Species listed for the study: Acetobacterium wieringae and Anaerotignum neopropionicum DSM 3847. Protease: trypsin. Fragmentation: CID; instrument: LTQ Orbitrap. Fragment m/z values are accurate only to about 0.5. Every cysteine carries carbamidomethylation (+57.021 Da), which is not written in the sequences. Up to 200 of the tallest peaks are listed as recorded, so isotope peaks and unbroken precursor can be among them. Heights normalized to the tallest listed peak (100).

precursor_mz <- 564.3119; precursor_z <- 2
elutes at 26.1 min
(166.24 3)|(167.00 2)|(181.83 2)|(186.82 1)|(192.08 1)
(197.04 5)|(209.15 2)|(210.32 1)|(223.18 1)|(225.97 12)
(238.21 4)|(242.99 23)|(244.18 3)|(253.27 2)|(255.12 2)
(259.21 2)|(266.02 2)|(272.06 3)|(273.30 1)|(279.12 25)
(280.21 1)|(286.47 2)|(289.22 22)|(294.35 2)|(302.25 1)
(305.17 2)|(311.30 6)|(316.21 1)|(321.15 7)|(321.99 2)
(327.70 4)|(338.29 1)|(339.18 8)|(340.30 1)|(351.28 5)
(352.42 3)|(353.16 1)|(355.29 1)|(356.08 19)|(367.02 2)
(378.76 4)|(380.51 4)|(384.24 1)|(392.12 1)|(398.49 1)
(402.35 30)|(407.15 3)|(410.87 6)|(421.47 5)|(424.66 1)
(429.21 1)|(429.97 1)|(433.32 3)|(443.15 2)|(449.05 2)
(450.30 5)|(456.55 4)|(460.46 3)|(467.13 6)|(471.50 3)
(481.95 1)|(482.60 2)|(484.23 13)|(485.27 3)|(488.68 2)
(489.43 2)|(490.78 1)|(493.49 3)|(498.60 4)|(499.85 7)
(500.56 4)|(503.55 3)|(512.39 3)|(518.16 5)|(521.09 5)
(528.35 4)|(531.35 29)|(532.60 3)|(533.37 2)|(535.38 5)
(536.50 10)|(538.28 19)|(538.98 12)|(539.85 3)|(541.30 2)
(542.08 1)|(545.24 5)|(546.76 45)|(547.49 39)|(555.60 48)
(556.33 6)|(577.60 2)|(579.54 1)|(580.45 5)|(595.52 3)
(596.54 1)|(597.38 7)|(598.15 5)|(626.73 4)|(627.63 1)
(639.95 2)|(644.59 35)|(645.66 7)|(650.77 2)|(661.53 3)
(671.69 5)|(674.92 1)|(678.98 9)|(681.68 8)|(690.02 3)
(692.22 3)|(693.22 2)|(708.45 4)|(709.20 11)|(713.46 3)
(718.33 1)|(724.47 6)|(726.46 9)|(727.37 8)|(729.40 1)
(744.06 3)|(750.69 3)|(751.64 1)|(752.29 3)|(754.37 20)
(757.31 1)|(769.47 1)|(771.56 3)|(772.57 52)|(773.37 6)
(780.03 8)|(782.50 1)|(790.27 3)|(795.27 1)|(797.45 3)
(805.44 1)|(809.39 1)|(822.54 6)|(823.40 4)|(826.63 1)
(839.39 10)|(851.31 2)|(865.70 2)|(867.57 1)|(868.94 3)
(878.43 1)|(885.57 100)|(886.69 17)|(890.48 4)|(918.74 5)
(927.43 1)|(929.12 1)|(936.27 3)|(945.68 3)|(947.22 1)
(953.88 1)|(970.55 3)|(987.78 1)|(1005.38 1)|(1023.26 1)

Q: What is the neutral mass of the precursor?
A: 1126.609 Da, from (m/z − 1.00728) × 2.

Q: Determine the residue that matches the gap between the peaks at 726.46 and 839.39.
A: The spacing of 112.93 matches leucine or isoleucine (L/I), whose residue mass is 113.08.

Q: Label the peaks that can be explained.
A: y7 = 885.57, y6 = 772.57, p-H2O++ = 555.60, y5 = 644.59, y3 = 402.35, y4 = 531.35, b2 = 242.99, y2 = 289.22, y6-H2O = 754.37, b3 = 356.08, y7 13C = 886.69, b4 = 484.23, b2-NH3 = 225.97, b7 = 839.39, b6 = 726.46, b3-NH3 = 339.18, b5 = 597.38, y5 13C = 645.66, b7-NH3 = 822.54, b5-NH3 = 580.45, b6-H2O = 708.45, b7-NH3 13C = 823.40, b4 13C = 485.27

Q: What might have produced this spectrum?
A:
  NQLQLELNR (prob. 99%)

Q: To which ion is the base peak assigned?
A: m/z 885.57 is y7: the last 7 residues (LQLELNR), charge 1+.

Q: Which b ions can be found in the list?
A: b2, b3, b4, b5, b6 and b7.